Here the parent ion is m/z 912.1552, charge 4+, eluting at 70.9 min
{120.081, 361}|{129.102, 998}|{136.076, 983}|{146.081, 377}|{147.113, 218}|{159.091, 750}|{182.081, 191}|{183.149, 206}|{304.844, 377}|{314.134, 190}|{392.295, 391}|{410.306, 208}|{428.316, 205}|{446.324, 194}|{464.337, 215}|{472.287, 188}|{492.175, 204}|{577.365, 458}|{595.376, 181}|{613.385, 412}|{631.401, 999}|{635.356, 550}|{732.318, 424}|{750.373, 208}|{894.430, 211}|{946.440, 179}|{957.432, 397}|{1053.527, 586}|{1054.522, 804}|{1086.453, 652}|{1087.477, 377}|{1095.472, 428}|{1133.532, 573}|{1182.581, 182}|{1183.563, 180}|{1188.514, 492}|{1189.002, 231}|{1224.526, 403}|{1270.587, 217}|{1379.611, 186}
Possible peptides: {"(pyro)-QEAEKYPGAELAWC(cam)QEEHKNMGYYDYISPR": "90%"}
PTMs: cyclisation to pyroglutamate on the N-terminus and carbamidomethylation on C14
Chemical formula: C162H229N41O52S2
Matched intensity: 38%
Protein match: 2-oxoglutarate dehydrogenase-like, mitochondrial (OGDHL, Q9ULD0)
Position in protein: 929-958
Neutral mass: 3644.592 Da
Residues the ladder does not order: Q1-Y6, P7-A9, L11-A12, C14-M21, G22-Y24, I27-R30
Peaks accounted for: 472.287 (y4) | 635.356 (y5) | 750.373 (y6) | 1133.532 (y9) | 1095.472 (y17^2) | 1188.514 (y18^2) | 732.318 (b6) | 957.432 (b9) | 1086.453 (b10) | 1270.587 (b12) | 136.076 (imm Y) | 159.091 (imm W)

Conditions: This one is from Homo sapiens. Recorded for this sample: material: liver tissue; method: LC-MS/MS, Q Exactive HF. Enzyme used for proteolysis: trypsin. Fragmentation was carried out by HCD.